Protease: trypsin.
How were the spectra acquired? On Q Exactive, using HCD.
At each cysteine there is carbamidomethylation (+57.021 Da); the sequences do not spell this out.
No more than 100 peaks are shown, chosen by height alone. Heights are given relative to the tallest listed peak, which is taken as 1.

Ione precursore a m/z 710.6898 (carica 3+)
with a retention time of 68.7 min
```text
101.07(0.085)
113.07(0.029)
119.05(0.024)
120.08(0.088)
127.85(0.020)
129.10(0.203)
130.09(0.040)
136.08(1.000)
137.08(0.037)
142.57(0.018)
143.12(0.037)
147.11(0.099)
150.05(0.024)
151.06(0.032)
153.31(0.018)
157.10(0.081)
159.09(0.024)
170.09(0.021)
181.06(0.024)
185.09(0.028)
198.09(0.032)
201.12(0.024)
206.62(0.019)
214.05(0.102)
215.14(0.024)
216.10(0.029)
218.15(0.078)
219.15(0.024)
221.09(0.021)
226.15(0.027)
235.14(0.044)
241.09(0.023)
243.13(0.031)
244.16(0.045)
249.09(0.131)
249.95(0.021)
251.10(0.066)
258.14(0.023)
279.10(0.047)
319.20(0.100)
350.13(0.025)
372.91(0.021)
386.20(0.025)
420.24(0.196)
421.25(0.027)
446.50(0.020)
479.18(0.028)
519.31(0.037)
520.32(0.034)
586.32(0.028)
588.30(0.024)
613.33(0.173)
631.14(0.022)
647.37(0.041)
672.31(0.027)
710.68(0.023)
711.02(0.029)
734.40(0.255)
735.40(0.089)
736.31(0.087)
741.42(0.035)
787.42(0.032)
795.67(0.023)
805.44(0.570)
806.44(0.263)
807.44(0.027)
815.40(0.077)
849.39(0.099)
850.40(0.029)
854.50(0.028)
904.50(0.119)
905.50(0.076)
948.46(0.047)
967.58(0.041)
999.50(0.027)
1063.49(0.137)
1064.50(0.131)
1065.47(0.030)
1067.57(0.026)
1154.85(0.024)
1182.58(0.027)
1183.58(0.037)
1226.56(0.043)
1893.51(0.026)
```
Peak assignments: y1 +K at 147.11, y2 +A at 218.15, y3 +T at 319.20, y4 +T at 420.24, y5 +V at 519.31, y6 +Q at 647.37, y7 +S at 734.40, y8 +A at 805.44, y9 +V at 904.50, y10 +Y at 1067.57, y11 +D at 1182.58, b2 +TM[Oxidation] at 249.09, b3 +T at 350.13, b4 +E at 479.18, b6 +KE at 736.31, b7 +I at 849.39, b8 +V at 948.46, b9 +D at 1063.49, b10 +Y at 1226.56, y1-H2O at 129.10, y1-NH3 at 130.09, y2-NH3 at 201.12, y8-H2O at 787.42, b2-CH4SO at 185.09, b6-CH4SO at 672.31, a2 at 221.09, int. SQ-H2O at 198.09, int. EI-CO at 215.14, int. SQ at 216.10, int. EI at 243.13, int. DY-CO at 251.10, int. EK at 258.14, int. DY at 279.10, int. VASQ at 386.20, imm Q at 101.07, imm Y at 136.08, imm Y M+1 at 137.08, y2 M+1 at 219.15, y4 M+1 at 421.25, y7 M+1 at 735.40, y8 M+1 at 806.44, y8 M+2 at 807.44, b7 M+1 at 850.40, y9 M+1 at 905.50, b9 M+1 at 1064.50, y11 M+1 at 1183.58
Rank 1: TM[Oxidation]TEKEIVDYVASQVTTAK
Probability: 0.99
PTMs: oxidation on M2
Formula: C91H152N22O34S
Theoretical neutral mass: 2129.0562 Da
Mass error: -4.0 ppm
Intensity explained: 77%
Bonds covered: 16 of 18
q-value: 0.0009
Order taken from the database: T1-M2, K5-E6